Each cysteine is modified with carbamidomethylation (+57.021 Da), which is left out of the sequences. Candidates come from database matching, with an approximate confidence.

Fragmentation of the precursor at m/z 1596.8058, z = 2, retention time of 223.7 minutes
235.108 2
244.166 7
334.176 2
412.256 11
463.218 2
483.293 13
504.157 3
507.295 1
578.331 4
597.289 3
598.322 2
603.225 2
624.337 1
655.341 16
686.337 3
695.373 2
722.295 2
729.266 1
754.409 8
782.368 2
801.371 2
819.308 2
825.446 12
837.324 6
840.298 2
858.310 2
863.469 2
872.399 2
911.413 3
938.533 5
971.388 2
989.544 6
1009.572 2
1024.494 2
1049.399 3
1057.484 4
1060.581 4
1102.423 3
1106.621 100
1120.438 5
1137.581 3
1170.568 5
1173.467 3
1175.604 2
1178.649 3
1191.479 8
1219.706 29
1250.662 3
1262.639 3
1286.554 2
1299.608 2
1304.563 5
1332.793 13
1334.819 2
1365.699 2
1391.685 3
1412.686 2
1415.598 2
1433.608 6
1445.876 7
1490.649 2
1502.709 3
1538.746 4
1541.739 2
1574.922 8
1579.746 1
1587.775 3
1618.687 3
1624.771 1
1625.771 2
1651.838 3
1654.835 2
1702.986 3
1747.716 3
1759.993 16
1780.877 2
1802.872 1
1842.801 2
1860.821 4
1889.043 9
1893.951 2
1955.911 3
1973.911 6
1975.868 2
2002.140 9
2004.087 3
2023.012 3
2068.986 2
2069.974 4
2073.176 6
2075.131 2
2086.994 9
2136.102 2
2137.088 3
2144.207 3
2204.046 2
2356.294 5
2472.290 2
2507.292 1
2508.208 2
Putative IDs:
* AYVEGSDDPDAALEGQELLLPALAVGDAPAPK - confident
Precursor error: +3.0 ppm
Intensity explained: 76%
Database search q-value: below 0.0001
Order taken from the database: A1-Y2, G5-D7, P9-D10, P29-A30, P31-K32
Identified fragments: 235.108 b_2, 244.166 y_2, 334.176 b_3, 412.256 y_4, 463.218 b_4, 483.293 y_5, 597.289 internal PDAALE, 598.322 y_6, 655.341 y_7, 722.295 b_7, 754.409 y_8, 819.308 b_8-H2O, 825.446 y_9, 837.324 b_8, 938.533 y_10, 1009.572 y_11, 1049.399 b_10, 1102.423 b_11-H2O, 1106.621 y_12, 1120.438 b_11, 1173.467 b_12-H2O, 1178.649 y_24^2, 1191.479 b_12, 1219.706 y_13, 1286.554 b_13-H2O, 1304.563 b_13, 1332.793 y_14, 1365.699 y_28^2, 1415.598 b_14-H2O, 1433.608 b_14, 1445.876 y_15, 1490.649 b_15, 1574.922 y_16, 1618.687 b_16, 1702.986 y_17, 1747.716 b_17, 1759.993 y_18, 1842.801 b_18-H2O, 1860.821 b_18, 1889.043 y_19, 1955.911 b_19-H2O, 1973.911 b_19, 2002.140 y_20, 2068.986 b_20-H2O, 2069.974 b_20-NH3, 2073.176 y_21, 2086.994 b_20, 2144.207 y_22, 2356.294 y_24

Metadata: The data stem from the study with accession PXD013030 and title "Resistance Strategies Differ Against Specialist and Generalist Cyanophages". The sample: organism: Synechococcus; treatment: cyanophage infection. The protein sample was treated with trypsin for digestion. Fragmentation was carried out by HCD, with Q Exactive as the instrument.